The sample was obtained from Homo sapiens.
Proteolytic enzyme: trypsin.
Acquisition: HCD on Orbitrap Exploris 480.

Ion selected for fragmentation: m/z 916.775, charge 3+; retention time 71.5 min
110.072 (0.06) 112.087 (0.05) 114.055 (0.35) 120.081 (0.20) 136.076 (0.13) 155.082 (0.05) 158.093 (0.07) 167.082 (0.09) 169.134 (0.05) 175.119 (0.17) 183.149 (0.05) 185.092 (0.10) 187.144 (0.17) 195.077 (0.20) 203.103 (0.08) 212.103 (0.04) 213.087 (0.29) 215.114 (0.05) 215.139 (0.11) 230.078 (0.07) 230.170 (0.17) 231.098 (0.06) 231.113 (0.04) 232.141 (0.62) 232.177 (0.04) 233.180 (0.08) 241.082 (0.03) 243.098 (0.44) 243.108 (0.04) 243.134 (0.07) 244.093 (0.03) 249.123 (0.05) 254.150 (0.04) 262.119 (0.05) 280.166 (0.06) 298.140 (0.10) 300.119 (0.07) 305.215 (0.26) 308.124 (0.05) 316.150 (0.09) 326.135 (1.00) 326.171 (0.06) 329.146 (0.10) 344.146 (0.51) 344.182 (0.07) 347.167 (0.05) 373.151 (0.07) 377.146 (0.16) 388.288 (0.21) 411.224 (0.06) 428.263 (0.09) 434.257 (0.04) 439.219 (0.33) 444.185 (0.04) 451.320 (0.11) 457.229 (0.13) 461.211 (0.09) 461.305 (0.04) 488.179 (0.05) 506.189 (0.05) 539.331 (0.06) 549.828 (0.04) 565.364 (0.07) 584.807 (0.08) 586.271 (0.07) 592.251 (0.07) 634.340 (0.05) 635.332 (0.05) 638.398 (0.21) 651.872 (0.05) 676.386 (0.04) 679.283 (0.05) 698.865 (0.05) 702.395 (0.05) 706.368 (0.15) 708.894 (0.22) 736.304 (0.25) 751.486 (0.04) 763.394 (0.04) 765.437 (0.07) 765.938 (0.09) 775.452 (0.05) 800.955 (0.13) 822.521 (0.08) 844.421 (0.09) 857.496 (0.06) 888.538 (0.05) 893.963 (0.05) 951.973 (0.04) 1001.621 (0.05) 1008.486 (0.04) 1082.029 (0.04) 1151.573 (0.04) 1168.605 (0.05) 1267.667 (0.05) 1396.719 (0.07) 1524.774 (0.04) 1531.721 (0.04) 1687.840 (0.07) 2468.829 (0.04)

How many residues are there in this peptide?
21 residues long.

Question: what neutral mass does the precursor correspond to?
Using (m/z − 1.00728) × 3, the mass is 2747.303 Da.

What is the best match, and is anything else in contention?
[Acetyl]-AETLEFNDVYQEVK[TMTpro]GSMNDGR
Est. probability: 0.99

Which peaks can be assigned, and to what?
175.12 [y1 +R], 232.14 [y2 +G], 347.17 [y3 +D], 461.21 [y4 +N], 592.25 [y5 +M], 679.28 [y6 +S], 736.30 [y7 +G], 1168.61 [y8 +K[TMTpro]], 584.81 [y8++], 1267.67 [y9 +V], 634.34 [y9++], 1396.72 [y10 +E], 698.87 [y10++], 1524.77 [y11 +Q], 1687.84 [y12 +Y], 844.42 [y12++], 893.96 [y13++ +V], 1008.49 [y15++ +ND], 1082.03 [y16++ +F], 114.06 [b1 +[Acetyl]-A], 243.10 [b2 +E], 344.15 [b3 +T], 457.23 [b4 +L], 586.27 [b5 +E], 158.09 [y1-NH3], 215.11 [y2-NH3], 444.19 [y4-NH3], 1151.57 [y8-NH3], 326.14 [b3-H2O], 439.22 [b4-H2O], 316.15 [a3], 187.14 [internal TL-CO], 203.10 [internal ET-CO], 213.09 [internal ET-H2O], 215.14 [internal TL], 230.08 [internal ND], 231.10 [internal ET], 243.13 [internal LE], 262.12 [internal FN], 326.17 [internal ETL-H2O], 329.15 [internal NDV], 344.18 [internal ETL], 377.15 [internal FND], 506.19 [internal EFND], 112.09 [imm(R-NH3)], 120.08 [imm(F)], 136.08 [imm(Y)], 305.22 [tag ion]

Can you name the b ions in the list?
b1, b2, b3, b4 and b5.